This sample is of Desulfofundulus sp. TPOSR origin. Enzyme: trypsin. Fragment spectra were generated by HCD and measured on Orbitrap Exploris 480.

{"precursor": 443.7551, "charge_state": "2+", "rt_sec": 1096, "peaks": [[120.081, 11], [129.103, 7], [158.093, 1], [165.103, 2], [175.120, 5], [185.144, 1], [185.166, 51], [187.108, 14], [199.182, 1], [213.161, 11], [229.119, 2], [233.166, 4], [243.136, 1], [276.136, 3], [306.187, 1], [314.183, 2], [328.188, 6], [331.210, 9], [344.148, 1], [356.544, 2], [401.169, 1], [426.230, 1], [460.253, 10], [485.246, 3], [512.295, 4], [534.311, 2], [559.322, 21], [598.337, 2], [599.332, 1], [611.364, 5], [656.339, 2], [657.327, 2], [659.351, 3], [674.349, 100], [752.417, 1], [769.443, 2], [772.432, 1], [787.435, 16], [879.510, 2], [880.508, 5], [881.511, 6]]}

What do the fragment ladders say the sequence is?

Charge 2+ and m/z 443.7551 put the neutral mass of the precursor at 885.496 Da.

y series (read from the C-terminus; start 19.018, water plus a proton):
y1 175.120: +156.102 = R
y? 331.210: +156.090 = maybe R, or G + V; order not shown
y? 460.253: +129.043 = E
y? 559.322: +99.069 = V
y? 674.349: +115.027 = D
y? 787.435: +113.086 = L/I
The last y ion falls 99.07 short of MH+, which corresponds to V

The b-ion series, read from the N-terminus, with a start of 1.007 (one proton):
b2 213.161: +212.154 = maybe L/I + V; order not shown
b3 328.188: +115.027 = D

That gives VLDVE(156.090 Da)R; these steps do not settle the rest. Each L may be isoleucine.

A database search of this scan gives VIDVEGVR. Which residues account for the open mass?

The gap of 156.090 is GV, calculated 156.090.
Peptide mass: 885.492 Da (calculated).

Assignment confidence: 0.99
Peaks accounted for:
175.120: y1 +R
331.210: y3 +GV
460.253: y4 +E
559.322: y5 +V
674.349: y6 +D
787.435: y7 +I
213.161: b2 +VI
328.188: b3 +D
158.093: y1-NH3
314.183: y3-NH3
656.339: y6-H2O
657.327: y6-NH3
185.166: a2
229.119: int. ID
344.148: int. DVE
401.169: int. DVEG